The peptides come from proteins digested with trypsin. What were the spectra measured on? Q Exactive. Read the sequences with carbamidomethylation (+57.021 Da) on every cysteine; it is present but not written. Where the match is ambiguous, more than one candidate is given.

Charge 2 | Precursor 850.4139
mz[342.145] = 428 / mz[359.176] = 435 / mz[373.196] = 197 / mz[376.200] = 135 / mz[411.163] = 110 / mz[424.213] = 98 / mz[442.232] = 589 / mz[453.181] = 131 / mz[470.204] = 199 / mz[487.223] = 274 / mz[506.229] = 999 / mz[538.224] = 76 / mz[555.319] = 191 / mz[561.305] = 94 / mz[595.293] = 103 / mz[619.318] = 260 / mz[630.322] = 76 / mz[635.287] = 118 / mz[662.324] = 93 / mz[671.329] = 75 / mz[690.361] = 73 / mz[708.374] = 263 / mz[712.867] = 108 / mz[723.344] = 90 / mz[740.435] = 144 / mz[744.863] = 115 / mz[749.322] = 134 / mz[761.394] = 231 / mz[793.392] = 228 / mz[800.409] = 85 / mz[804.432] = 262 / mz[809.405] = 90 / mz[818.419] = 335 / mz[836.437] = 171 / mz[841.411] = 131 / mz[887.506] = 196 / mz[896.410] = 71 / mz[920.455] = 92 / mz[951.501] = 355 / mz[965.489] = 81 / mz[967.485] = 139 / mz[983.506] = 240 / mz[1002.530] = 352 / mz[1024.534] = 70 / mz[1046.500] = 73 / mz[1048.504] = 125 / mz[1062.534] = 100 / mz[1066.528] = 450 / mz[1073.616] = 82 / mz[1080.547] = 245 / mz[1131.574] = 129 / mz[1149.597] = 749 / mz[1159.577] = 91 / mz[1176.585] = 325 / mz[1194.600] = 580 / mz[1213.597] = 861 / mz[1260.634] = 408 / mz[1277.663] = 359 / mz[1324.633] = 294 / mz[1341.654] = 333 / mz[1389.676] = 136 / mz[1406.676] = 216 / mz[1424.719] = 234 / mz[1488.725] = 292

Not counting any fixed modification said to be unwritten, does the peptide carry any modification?
Yes. To report: oxidation on M13.

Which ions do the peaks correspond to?
* 506.229 = y4+
* 619.318 = y5+
* 804.432 = y7+
* 951.501 = y8+
* 1066.528 = y9+
* 1213.597 = y10+
* 1341.654 = y11+
* 671.329 = y11++
* 1488.725 = y12+
* 744.863 = y12++
* 793.392 = y13++
* 359.176 = b3+
* 749.322 = b6+
* 1194.600 = b10+
* 1406.676 = b12+
* 442.232 = y4-CH4SO+
* 555.319 = y5-CH4SO+
* 740.435 = y7-CH4SO+
* 887.506 = y8-CH4SO+
* 1002.530 = y9-CH4SO+
* 1149.597 = y10-CH4SO+
* 1277.663 = y11-CH4SO+
* 1324.633 = y11-NH3+
* 662.324 = y11-H2O++
* 1424.719 = y12-CH4SO+
* 712.867 = y12-CH4SO++
* 761.394 = y13-CH4SO++
* 342.145 = b3-NH3+
* 470.204 = b4-NH3+
* 1176.585 = b10-H2O+
* 818.419 = precursor-CH4SO++
* 841.411 = precursor-H2O++
* 635.287 = internal PFQFD

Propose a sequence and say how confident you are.
NPFQFDFGKLPDM[Oxidation]K 99%

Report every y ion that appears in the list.
y4, y5, y7, y8, y9, y10, y11, y12 and y13.

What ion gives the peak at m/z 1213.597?
The annotation at m/z 1213.597 is y10+, which stands for the last 10 residues (FDFGKLPDMK), charge 1+.